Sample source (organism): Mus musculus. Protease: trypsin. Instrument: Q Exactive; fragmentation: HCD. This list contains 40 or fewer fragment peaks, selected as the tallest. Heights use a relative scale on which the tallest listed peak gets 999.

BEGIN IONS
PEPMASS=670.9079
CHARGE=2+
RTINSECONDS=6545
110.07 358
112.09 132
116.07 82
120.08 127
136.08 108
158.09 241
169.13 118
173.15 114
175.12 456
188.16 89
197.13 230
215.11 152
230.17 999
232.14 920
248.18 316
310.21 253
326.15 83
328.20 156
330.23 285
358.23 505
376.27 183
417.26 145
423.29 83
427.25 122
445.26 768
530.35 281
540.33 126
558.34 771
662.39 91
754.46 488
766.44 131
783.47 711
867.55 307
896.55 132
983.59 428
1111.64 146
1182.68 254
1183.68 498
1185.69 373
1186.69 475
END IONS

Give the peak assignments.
{"230.17": "tag ion", "232.14": "y2", "558.34": "b3", "445.26": "b2", "783.47": "y7", "358.23": "b1", "754.46": "b5", "175.12": "y1", "983.59": "y9", "867.55": "b6", "330.23": "a1", "530.35": "a3", "310.21": "int(IPV)", "158.09": "y1-NH3", "197.13": "int(PV)", "215.11": "y2-NH3", "417.26": "a2", "112.09": "immonium R-NH3", "896.55": "y8", "766.44": "y7-NH3", "540.33": "b3-H2O", "427.25": "b2-H2O", "169.13": "int(PV-CO)", "662.39": "parent-NH3++", "423.29": "int(IPVL)"}

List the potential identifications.
  [+229.1629]-QSIPVLLEGR (0.99)

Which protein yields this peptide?
ATP-dependent DNA helicase DDX31 (Ddx31, Q6NZQ2), residues 133 to 142.